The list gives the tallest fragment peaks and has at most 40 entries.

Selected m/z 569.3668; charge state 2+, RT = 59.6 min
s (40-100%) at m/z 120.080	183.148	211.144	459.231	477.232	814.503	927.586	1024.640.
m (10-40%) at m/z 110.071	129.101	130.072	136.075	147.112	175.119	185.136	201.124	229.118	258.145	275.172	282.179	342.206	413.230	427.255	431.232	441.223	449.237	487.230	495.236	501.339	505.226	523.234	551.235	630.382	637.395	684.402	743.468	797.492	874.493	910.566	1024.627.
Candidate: LPLALELLQK (99%)
Mods: none | Bond coverage: 8 of 9 | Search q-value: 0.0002
Peaks accounted for: 129.10 = y1-H2O, 147.11 = y1, 183.15 = a2, 211.14 = b2, 258.15 = y2-NH3, 275.17 = y2, 282.18 = int. PLA, 427.26 = int. LALE, 501.34 = y4, 630.38 = y5, 637.40 = b6, 743.47 = y6, 814.50 = y7, 910.57 = y8-NH3, 927.59 = y8, 1024.64 = y9

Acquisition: Digestion: trypsin.